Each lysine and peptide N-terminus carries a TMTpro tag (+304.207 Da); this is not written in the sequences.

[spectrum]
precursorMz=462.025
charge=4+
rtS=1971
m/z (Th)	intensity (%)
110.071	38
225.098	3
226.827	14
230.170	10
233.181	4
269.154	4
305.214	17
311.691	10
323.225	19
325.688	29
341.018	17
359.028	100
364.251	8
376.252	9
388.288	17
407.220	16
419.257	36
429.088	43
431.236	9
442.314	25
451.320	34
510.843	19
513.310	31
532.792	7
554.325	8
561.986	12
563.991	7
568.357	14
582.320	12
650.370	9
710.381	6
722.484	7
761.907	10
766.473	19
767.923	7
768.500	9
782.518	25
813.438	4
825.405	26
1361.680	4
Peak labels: y1 at 451.320 | y2^2 at 442.314 | y3^2 at 510.843 | y4^2 at 568.357 | b1 at 419.257 | b2 at 582.320 | b3 at 710.381 | b4 at 825.405 | a2 at 554.325 | imm H at 110.071 | tag ion at 305.214
Peptide candidates:
* NYQDHKK: near certain, 99%
Calculated mass: 1844.0726 Da
Explained intensity: 33%
Backbone bonds with an ion: 6 of 6
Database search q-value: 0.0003
Protein: Uncharacterized protein (Bd3850, Q6MGS2)
Location: 527-533
Protein's organism: Bdellovibrio bacteriovorus

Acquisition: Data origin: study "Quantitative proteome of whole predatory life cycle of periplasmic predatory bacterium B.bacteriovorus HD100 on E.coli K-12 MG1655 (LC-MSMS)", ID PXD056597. organism=Bdellovibrio bacteriovorus HD100. Enzyme: trypsin. The experiment used Orbitrap Fusion Lumos as its mass spectrometer.